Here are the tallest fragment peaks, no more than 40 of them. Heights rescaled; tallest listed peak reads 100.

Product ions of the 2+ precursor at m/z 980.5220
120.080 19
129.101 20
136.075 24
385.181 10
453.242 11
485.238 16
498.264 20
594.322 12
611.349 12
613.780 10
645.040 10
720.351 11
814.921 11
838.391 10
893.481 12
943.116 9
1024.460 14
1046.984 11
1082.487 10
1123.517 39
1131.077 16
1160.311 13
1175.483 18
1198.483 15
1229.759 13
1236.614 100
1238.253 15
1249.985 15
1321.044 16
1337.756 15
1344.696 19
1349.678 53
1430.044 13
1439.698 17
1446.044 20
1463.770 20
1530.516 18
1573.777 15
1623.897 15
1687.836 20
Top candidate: AANQLLIIVDAGLDDAGKY, probability 0.90
Modified residues: none
Calculated mass: 1959.0313 Da
Matched intensity: 40%
Protein: Leucine-rich repeats and immunoglobulin-like domains protein 2 (LRIG2, E1BIT3)
Position in protein: 758-776
Neutral mass: 1959.029 Da
Order not fixed by the main ion series: A1-Q4, D10-A11, G12-Y19
Annotation:
120.080 19 unassigned
129.101 20 unassigned
136.075 24 Imm-Y
385.181 10 b4
453.242 11 unassigned
485.238 16 unassigned
498.264 20 b5
594.322 12 b6-NH3
611.349 12 b6
613.780 10 unassigned
645.040 10 unassigned
720.351 11 unassigned
814.921 11 unassigned
838.391 10 y8
893.481 12 unassigned
943.116 9 unassigned
1024.460 14 y10
1046.984 11 unassigned
1082.487 10 unassigned
1123.517 39 y11
1131.077 16 unassigned
1160.311 13 unassigned
1175.483 18 unassigned
1198.483 15 unassigned
1229.759 13 unassigned
1236.614 100 y12
1238.253 15 unassigned
1249.985 15 unassigned
1321.044 16 unassigned
1337.756 15 unassigned
1344.696 19 unassigned
1349.678 53 y13
1430.044 13 unassigned
1439.698 17 unassigned
1446.044 20 unassigned
1463.770 20 unassigned
1530.516 18 unassigned
1573.777 15 unassigned
1623.897 15 unassigned
1687.836 20 unassigned

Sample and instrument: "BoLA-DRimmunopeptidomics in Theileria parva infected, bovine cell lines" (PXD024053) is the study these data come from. Sample from Bos taurus. Keep in mind that nobody digested this sample with a protease before measuring it.